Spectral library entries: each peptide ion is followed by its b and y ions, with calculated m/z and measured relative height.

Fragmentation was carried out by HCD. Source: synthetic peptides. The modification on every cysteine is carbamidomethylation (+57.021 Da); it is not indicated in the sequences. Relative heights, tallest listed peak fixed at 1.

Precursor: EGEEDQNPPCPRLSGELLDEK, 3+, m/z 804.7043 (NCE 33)
147.113 / 0.08 y1
187.071 / 0.09 b2
276.155 / 0.22 y2
316.114 / 0.05 b3
391.182 / 0.11 y3
445.157 / 0.02 b4
504.266 / 0.05 y4
560.183 / 0.02 b5
617.350 / 0.04 y5
628.846 / 0.08 y11^2
688.242 / 0.01 b6
708.861 / 0.04 y12^2
757.388 / 0.24 y13^2
802.285 / 0.01 b7
803.415 / 0.01 y7
805.914 / 1.00 y14^2
862.935 / 0.12 y15^2
890.447 / 0.01 y8
926.965 / 0.03 y16^2
984.478 / 0.05 y17^2
1049.000 / 0.03 y18^2
1256.684 / 0.02 y11
1416.715 / 0.01 y12
1513.768 / 0.03 y13
1610.821 / 0.02 y14

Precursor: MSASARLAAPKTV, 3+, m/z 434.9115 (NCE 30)
118.086 / 0.10 y1
219.080 / 0.28 b2
219.134 / 0.65 y2
222.644 / 0.01 y4^2
290.117 / 0.02 b3
347.229 / 0.08 y3
359.189 / 0.01 b7^2
428.274 / 0.02 y8^2
444.282 / 0.38 y4
463.793 / 0.04 y9^2
507.309 / 0.21 y10^2
515.319 / 0.08 y5
542.827 / 0.42 y11^2
586.343 / 1.00 y12^2
593.324 / 0.02 b12^2
699.440 / 0.02 y7
788.408 / 0.02 b8
859.445 / 0.09 b9
1013.610 / 0.03 y10

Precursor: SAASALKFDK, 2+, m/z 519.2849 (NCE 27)
147.113 / 0.16 y1
159.076 / 0.80 b2
230.114 / 0.30 b3
262.140 / 0.07 y2
317.146 / 0.08 b4
361.216 / 0.03 y6^2
388.183 / 0.06 b5
404.732 / 0.21 y7^2
409.208 / 0.16 y3
440.250 / 1.00 y8^2
475.769 / 0.29 y9^2
501.267 / 0.08 b6
537.303 / 0.17 y4
629.362 / 0.01 b7
650.387 / 0.25 y5
721.424 / 0.30 y6
776.430 / 0.03 b8
808.456 / 0.66 y7
879.493 / 0.73 y8
891.457 / 0.17 b9
950.531 / 0.02 y9

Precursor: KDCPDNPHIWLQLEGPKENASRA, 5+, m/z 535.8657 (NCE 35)
244.129 / 0.07 b2
246.156 / 0.09 y2
333.188 / 0.16 y3
388.206 / 0.11 y7^2
391.207 / 0.02 y11^3
404.160 / 0.10 b3
404.225 / 0.15 y4
436.733 / 0.30 y8^2
465.244 / 1.00 y9^2
482.701 / 0.62 b8^2
518.268 / 0.35 y5
529.765 / 0.69 y10^2
539.243 / 0.54 b9^2
571.309 / 0.02 y15^3
586.307 / 0.65 y11^2
616.240 / 0.06 b5
632.282 / 0.39 b10^2
647.311 / 0.37 y6
650.336 / 0.06 y12^2
687.361 / 0.03 y18^3
688.824 / 0.34 b11^2
730.282 / 0.04 b6
752.854 / 0.12 b12^2
775.406 / 0.13 y7
872.458 / 0.04 y8
929.480 / 0.06 y9
964.394 / 0.05 b8
1077.478 / 0.05 b9